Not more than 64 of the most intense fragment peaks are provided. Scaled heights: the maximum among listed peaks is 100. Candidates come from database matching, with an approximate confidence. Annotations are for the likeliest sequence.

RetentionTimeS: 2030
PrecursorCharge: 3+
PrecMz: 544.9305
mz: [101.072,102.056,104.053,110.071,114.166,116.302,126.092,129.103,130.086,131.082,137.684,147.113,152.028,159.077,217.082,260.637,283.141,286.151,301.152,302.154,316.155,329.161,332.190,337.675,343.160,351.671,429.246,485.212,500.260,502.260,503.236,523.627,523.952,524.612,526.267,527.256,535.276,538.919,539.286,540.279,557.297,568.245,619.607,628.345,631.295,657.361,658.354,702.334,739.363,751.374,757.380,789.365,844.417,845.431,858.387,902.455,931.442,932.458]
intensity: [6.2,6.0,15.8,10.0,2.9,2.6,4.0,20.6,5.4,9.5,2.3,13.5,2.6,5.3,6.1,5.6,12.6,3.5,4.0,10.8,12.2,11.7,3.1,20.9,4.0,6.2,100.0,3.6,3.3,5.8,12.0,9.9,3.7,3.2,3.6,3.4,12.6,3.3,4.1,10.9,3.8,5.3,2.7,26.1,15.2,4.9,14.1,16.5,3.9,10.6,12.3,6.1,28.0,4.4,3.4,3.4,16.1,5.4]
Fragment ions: Q immonium 101.072 | E immonium 102.056 | M immonium 104.053 | y1-H2O 129.103 | y1-NH3 130.086 | int. AS-CO 131.082 | y1 147.113 | int. AS 159.077 | int. SE 217.082 | int. QPG 283.141 | b5(2+) 316.155 | y3 332.190 | b6-NH3(2+) 343.160 | b6(2+) 351.671 | y4 429.246 | int. TRNQ 500.260 | b4 503.236 | p-H2O(3+) 538.919 | y5-NH3 540.279 | y5 557.297 | y6 628.345 | b5 631.295 | b6 702.334 | y7-H2O 739.363 | y14(2+) 751.374 | y7 757.380 | b7 789.365 | y8 844.417 | b8-H2O 858.387 | y9 931.442
Leading candidate: MTRNQASSEAQPGQK
Probability: 99%
Formula: C64H109N23O25S
Theoretical neutral mass: 1631.7686 Da
From protein: F-box only protein 6 (FBXO6, Q9NRD1)
Location: 261-275
Species: Homo sapiens
Measured neutral mass: 1631.770 Da

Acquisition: Source species: Homo sapiens. Conditions of this sample: method: Q Exactive, LC-MS/MS. For digestion, trypsin was used. The peptide ions were fragmented by HCD.